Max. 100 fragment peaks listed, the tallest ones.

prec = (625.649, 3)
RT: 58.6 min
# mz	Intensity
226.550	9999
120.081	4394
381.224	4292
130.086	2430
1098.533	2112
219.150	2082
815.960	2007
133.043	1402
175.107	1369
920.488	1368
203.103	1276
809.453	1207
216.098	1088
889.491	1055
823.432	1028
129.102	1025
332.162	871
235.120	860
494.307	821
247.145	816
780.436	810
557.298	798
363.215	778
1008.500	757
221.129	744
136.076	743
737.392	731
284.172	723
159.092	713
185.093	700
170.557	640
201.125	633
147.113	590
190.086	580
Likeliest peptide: TTFVNTLC(+57.02)ESEVLPHK
Certainty: probable
Alternatives: none
Intensity explained: 59%
Residues whose order the peaks leave open: F3-L7, C8-E9, S10-V12
Interpreted peaks:
  147.113 y1
  284.172 y2
  381.224 y3
  494.307 y4
  809.453 y7
  1098.533 y9
  203.103 b2
  129.102 y1-H2O
  130.086 y1-NH3
  363.215 y3-H2O
  920.488 y8-H2O
  185.093 b2-H2O
  332.162 b3-H2O
  175.107 a2
  216.098 int(NT)
  219.150 int(FV-CO)
  235.120 int(PH)
  247.145 int(FV)
  120.081 immonium F
  133.043 immonium C(cam)

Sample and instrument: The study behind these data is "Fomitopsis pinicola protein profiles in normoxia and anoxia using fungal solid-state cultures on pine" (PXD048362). The origin of the sample is Fomitopsis pinicola. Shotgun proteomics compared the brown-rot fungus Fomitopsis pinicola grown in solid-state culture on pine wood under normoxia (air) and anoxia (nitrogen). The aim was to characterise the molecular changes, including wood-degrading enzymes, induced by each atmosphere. enzyme=trypsin. The spectra were recorded on Orbitrap Exploris 480.